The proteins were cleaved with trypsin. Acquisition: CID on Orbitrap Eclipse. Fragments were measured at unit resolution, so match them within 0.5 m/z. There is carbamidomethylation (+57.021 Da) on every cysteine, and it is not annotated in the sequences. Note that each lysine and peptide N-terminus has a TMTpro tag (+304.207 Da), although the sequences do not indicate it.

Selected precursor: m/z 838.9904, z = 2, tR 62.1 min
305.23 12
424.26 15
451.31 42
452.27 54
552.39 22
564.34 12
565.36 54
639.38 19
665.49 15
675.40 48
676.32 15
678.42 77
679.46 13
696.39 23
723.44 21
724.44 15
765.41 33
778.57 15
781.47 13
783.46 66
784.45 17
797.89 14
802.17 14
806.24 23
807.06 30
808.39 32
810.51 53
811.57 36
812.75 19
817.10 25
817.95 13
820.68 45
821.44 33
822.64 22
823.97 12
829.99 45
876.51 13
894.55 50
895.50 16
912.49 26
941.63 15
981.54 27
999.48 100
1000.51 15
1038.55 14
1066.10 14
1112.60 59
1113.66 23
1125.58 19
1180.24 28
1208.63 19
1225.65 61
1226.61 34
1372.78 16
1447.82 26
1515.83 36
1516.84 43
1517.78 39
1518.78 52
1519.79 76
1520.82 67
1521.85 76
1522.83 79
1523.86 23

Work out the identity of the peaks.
{"424.26": "a1", "451.31": "y1", "452.27": "b1", "552.39": "y2", "565.36": "b2", "639.38": "y3", "678.42": "b3", "679.46": "b3+i", "696.39": "y4", "765.41": "b4", "783.46": "y5", "784.45": "y5+i", "829.99": "p-18^2", "876.51": "b5-18", "894.55": "b5", "912.49": "y6", "981.54": "b6", "999.48": "y7", "1000.51": "y7+i", "1038.55": "b7", "1112.60": "y8", "1113.66": "y8+i", "1125.58": "b8", "1208.63": "b9-18 or y9-17", "1225.65": "y9"}

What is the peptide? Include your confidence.
FLLSESGSTK
Reliability: 99%

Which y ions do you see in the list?
y1, y2, y3, y4, y5, y6, y7, y8 and y9.

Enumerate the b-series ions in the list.
b1, b2, b3, b4, b5, b6, b7 and b8.